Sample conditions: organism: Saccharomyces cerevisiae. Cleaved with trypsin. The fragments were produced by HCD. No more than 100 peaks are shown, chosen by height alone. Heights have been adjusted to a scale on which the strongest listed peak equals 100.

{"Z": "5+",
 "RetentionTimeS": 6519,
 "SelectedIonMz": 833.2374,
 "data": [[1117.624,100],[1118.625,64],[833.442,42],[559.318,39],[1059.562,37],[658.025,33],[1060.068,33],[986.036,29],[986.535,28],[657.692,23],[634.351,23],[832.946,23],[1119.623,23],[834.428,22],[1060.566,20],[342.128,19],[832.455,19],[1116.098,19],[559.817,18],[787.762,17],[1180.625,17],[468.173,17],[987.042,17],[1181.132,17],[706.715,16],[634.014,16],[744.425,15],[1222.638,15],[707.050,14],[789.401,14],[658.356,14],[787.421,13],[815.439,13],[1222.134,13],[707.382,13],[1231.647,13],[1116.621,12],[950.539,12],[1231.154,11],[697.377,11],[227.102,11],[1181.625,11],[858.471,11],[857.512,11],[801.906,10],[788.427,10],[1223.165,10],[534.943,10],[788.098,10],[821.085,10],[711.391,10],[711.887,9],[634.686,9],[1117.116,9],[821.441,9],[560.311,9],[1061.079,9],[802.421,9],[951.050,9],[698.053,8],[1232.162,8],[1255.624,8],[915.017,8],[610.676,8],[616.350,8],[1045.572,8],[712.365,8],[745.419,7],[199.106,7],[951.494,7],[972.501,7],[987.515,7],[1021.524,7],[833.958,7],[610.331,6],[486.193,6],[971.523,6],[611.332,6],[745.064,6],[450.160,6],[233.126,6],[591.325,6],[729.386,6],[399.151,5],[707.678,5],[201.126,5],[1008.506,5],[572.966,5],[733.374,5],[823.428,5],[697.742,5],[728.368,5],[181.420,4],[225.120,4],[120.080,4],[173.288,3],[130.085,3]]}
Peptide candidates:
#1 LASDHQHPQLQPIHILAAFIETPEDGSVPYLQNLIEK: 0.90
Modifications: none
Chemical formula: C189H293N49O57
Calculated monoisotopic mass: 4161.1535 Da
Backbone bonds with an ion: 13 of 36
Measured neutral mass: 4161.151 Da
Annotated peaks: 1117.62 (y9), 1118.63 (y9+i), 559.32 (y9^2), 1059.56 (b19^2), 658.03 (b18^3+i), 1060.07 (b19^2+i), 986.04 (b18^2), 986.54 (b18^2+i), 657.69 (b18^3), 634.35 (b17^3+i), 1119.62 (y9+2i), 1060.57 (b19^2+2i), 342.13 (internal PED), 1116.10 (b20^2), 559.82 (y9^2+i), 787.76 (b21^3+i), 1180.63 (b21^2), 987.04 (b18^2+2i), 1181.13 (b21^2+i), 706.72 (b19^3), 634.01 (b17^3), 744.43 (y6), 1222.64 (b22-18^2+i), 707.05 (b19^3+i), 658.36 (b18^3+2i), 787.42 (b21^3), 1222.13 (b22-18^2), 707.38 (b19^3+2i), 1231.65 (b22^2+i), 1231.15 (b22^2), 227.10 (internal PE), 1181.63 (b21^2+2i), 857.51 (y7), 801.91 (b14^2), 788.43 (b21^3+3i), 534.94 (b14^3), 788.10 (b21^3+2i), 634.69 (b17^3+2i), 1255.62 (b11), 199.11 (internal TP), 610.33 (b16^3), 729.39 (y13-18^2), 399.15 (internal PEDG), 733.37 (b13^2), 120.08 (imm. F), 130.09 (y1-17)